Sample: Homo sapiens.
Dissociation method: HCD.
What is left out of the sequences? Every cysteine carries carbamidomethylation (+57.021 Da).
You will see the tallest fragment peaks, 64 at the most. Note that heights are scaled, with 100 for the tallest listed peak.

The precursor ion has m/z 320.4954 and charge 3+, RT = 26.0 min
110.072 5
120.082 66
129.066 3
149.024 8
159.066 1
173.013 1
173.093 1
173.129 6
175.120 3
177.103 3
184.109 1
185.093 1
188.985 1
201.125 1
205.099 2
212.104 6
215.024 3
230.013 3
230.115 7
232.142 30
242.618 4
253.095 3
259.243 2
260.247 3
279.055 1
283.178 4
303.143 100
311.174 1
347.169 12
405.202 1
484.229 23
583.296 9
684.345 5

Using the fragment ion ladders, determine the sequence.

Neutral precursor mass: 958.464 Da, from m/z 320.4954 at charge 3+.

In the y series, reading runs from the C-terminus and begins at water plus a proton (19.018):
y1 175.120: +156.102 = R
y2 232.142: +57.022 = G
y3 347.169: +115.027 = D
y4 484.229: +137.060 = H
y5 583.296: +99.067 = V
y6 684.345: +101.049 = T
What remains between the final y ion and the whole peptide (MH+)? 275.13 = a gap (could be F + Q, or K + M(+15.99), in either order)

Reading, N- to C-terminus: [275.13 Da]TVHDGR (unresolved stretches are given as masses).

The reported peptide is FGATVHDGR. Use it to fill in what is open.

Gap 275.13 -> FGA (275.127)
Calculated mass 958.462 Da; observed 958.464 Da.

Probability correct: 99%
What each peak is: 175.120 [y1], 232.142 [y2], 347.169 [y3], 484.229 [y4], 242.618 [y4^2], 583.296 [y5], 684.345 [y6], 205.099 [b2], 177.103 [a2], 129.066 [internal GA], 173.093 [internal AT], 173.129 [internal TV-CO], 201.125 [internal TV], 212.104 [internal GAT-H2O], 230.115 [internal GAT], 253.095 [internal HD], 110.072 [imm. H], 120.082 [imm. F]